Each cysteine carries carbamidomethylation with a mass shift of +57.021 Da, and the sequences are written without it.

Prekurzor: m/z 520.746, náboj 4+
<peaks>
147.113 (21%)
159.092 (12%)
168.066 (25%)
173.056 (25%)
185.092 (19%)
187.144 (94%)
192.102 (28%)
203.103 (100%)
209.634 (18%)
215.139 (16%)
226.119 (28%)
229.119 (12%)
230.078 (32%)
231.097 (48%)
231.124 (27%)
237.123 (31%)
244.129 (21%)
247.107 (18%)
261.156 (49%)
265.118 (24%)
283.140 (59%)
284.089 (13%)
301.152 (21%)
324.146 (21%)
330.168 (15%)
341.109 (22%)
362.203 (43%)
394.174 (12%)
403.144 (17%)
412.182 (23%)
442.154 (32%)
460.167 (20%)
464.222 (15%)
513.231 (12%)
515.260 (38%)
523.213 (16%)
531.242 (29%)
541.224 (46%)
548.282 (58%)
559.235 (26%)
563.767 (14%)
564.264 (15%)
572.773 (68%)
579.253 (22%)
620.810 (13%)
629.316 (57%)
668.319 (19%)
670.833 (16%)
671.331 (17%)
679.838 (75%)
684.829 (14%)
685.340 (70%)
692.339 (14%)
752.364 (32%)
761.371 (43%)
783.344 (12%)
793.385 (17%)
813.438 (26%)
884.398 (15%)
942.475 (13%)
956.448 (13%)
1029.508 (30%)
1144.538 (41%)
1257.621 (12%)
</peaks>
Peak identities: 147.113 is y1; 261.156 is y2; 362.203 is y3; 548.282 is y4; 685.340 is y5; 229.119 is y5^3; 813.438 is y6; 942.475 is y7; 1029.508 is y8; 515.260 is y8^2; 1144.538 is y9; 572.773 is y9^2; 1257.621 is y10; 629.316 is y10^2; 679.838 is y11^2; 761.371 is y12^2; 231.097 is b2; 403.144 is b4; 460.167 is b5; 559.235 is b6; 244.129 is y2-NH3; 668.319 is y5-NH3; 563.767 is y9-H2O^2; 564.264 is y9-NH3^2; 670.833 is y11-H2O^2; 671.331 is y11-NH3^2; 752.364 is y12-H2O^2; 442.154 is b5-H2O; 541.224 is b6-H2O; 203.103 is a2; 531.242 is a6; 173.056 is GD internal; 187.144 is TL-CO internal; 215.139 is TL internal; 230.078 is GDG internal; 237.123 is YT-CO internal; 247.107 is YT-H2O internal; 265.118 is YT internal; 324.146 is HW internal; 330.168 is TLN(deam) internal; 159.092 is immonium W
Candidate sequences:
- TEGDGVYTLN(deam)SEKHWTNK, 0.99
PTMs: deamidation on N10
Elemental formula: C90H134N24O33
Intensity explained: 75%
Bond coverage: 15 of 17
Precursor neutral mass: 2078.955 Da

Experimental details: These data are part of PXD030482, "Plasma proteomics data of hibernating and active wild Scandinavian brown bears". Origin (species): Ursus arctos arctos. Sample details: material: blood plasma (EDTA); extract: 50K MWCO filter permeate. Proteolysis was carried out with trypsin. Mass spectrometer: Q Exactive HF. Fragmentation method: HCD.